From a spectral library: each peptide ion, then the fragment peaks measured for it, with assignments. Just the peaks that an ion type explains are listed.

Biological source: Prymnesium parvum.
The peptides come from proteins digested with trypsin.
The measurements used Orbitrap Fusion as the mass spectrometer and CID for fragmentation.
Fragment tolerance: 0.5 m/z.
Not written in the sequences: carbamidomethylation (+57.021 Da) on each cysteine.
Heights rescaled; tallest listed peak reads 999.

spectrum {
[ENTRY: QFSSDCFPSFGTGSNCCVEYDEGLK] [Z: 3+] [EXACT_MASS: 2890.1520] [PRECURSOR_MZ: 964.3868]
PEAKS
(317.27, 52) "y3"
(561.45, 118) "y5"
(562.32, 37) "y5 13C"
(706.32, 49) "y6-H2O"
(724.39, 238) "y6"
(737.32, 85) "y12²⁺"
(765.78, 154) "y13²⁺"
(816.42, 42) "y14²⁺"
(844.84, 297) "y15²⁺"
(853.39, 318) "y7"
(872.30, 621) "b7"
(890.37, 147) "b16²⁺"
(918.45, 142) "y16²⁺"
(952.53, 330) "y8"
(953.49, 32) "y8 13C"
(1001.47, 117) "y18-H2O²⁺"
(1010.59, 999) "y18²⁺"
(1056.41, 149) "b9"
(1084.05, 69) "y19²⁺"
(1112.48, 118) "y9"
(1165.91, 67) "b20²⁺"
(1203.47, 353) "b10"
(1204.59, 97) "b10 13C"
(1221.63, 38) "y21²⁺"
(1260.50, 56) "b11"
(1265.04, 48) "y22²⁺"
(1272.49, 126) "y10"
(1343.58, 41) "b12-H2O"
(1361.55, 128) "b12"
(1372.95, 91) "b24²⁺ or y24-H2O²⁺"
(1386.51, 31) "y11"
(1418.49, 61) "b13"
}
Match probability: 99%

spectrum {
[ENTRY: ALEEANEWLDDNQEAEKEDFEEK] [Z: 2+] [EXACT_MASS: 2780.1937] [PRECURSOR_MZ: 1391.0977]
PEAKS
(552.41, 437) "y4"
(667.39, 229) "y5"
(740.36, 269) "b7-NH3"
(741.54, 93) "b7-NH3 13C"
(757.43, 471) "b7"
(758.28, 116) "b7 13C"
(906.48, 94) "y7-H2O"
(924.49, 473) "y7"
(943.48, 297) "b8"
(944.45, 161) "b8 13C"
(1028.63, 90) "a9"
(1053.42, 215) "y8"
(1054.46, 129) "y8 13C"
(1056.51, 334) "b9"
(1057.49, 172) "b9 13C"
(1124.63, 252) "y9"
(1171.43, 479) "b10"
(1172.58, 229) "b10 13C"
(1253.54, 164) "y10"
(1254.60, 156) "y10 13C"
(1286.54, 313) "b11"
(1287.47, 274) "b11 13C"
(1478.63, 135) "y12-NH3"
(1495.62, 999) "y12"
(1528.58, 100) "b13"
(1610.72, 796) "y13"
(1640.65, 107) "b14-NH3"
(1707.74, 112) "y14-H2O"
(1708.72, 207) "y14-NH3"
(1709.65, 256) "y14-NH3 13C"
(1711.77, 90) "b15-NH3"
(1725.66, 310) "y14"
(1838.76, 528) "y15"
(1839.77, 726) "b16-H2O"
(1840.89, 380) "b16-H2O 13C"
}
Match probability: 99%